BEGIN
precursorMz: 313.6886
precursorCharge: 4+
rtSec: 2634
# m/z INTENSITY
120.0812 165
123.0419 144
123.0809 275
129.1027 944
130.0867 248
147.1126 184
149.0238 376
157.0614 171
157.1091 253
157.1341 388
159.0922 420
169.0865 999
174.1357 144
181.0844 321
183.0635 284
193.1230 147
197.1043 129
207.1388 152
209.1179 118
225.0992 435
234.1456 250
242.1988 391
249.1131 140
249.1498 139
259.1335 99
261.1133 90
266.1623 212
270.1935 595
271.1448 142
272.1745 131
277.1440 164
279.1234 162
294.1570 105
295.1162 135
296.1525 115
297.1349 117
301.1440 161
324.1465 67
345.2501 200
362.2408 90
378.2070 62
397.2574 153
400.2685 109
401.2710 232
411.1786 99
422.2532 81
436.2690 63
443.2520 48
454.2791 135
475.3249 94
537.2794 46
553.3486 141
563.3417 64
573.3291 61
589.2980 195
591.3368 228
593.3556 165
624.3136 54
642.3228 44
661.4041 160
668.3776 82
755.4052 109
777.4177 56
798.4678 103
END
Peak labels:
m/z 147.1126: y1 +K
m/z 234.1456: y2 +S
m/z 362.2408: y3 +K
m/z 475.3249: y4 +L
m/z 661.4041: y5 +W
m/z 798.4678: y6 +H
m/z 443.2520: y7 2+ +S
m/z 270.1935: b2 +RL
m/z 454.2791: b4 +PS
m/z 591.3368: b5 +H
m/z 777.4177: b6 +W
m/z 129.1027: y1-H2O
m/z 130.0867: y1-NH3
m/z 436.2690: b4-H2O
m/z 573.3291: b5-H2O
m/z 242.1988: a2
m/z 563.3417: a5
m/z 411.1786: int(SHW)
m/z 159.0922: Imm-W
Match: RLPSHWLKSK
Match probability: 99%
Molecular formula: C58H94N18O13
Monoisotopic mass: 1250.7248 Da
Error: +0.4 ppm
Cleavages seen: 8 of 9
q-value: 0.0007
Residues whose order the peaks leave open: R1-L2

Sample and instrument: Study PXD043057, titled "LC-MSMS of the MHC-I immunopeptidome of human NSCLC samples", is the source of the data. Biological source: Homo sapiens. The sample: material: lung tumor tissue; clinical group: non-small cell lung carcinoma; extract: MHC class I immunoprecipitation (W6/32), eluted peptides. Take into account that no protease digestion was applied to these peptides. Recorded on orbitrap.